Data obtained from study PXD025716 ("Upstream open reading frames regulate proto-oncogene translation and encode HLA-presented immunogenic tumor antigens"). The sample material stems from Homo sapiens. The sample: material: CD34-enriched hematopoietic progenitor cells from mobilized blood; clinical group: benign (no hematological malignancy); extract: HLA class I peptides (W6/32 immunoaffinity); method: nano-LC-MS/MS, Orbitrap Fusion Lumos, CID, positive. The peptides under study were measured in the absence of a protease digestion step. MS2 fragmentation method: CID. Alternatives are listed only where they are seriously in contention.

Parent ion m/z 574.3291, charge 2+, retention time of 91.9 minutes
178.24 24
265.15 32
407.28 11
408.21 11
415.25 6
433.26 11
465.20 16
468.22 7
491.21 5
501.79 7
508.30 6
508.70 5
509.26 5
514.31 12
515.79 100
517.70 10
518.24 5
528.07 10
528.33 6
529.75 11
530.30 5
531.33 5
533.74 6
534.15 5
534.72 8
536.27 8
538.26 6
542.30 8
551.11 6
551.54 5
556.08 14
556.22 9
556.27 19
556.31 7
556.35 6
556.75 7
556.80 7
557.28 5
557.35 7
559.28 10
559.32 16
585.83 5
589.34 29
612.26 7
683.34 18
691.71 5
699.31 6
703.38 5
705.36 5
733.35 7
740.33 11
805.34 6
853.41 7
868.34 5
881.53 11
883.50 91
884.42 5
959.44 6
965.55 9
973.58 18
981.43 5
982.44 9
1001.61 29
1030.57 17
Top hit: ILFANPNIFV (0.90)
Modified residues: none | Formula: C57H86N12O13 | Theoretical neutral mass: 1146.6437 Da | Precursor mass error: -0.1 ppm | Intensity explained: 26% | Cleavages seen: 4 of 9 | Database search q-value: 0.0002 | Order taken from the database: I1-A4, P6-I8
Peak annotations: 265.15 is y2; 531.33 is a5; 542.30 is b5-NH3; 559.32 is b5; 589.34 is y5; 703.38 is y6; 883.50 is b8; 1030.57 is b9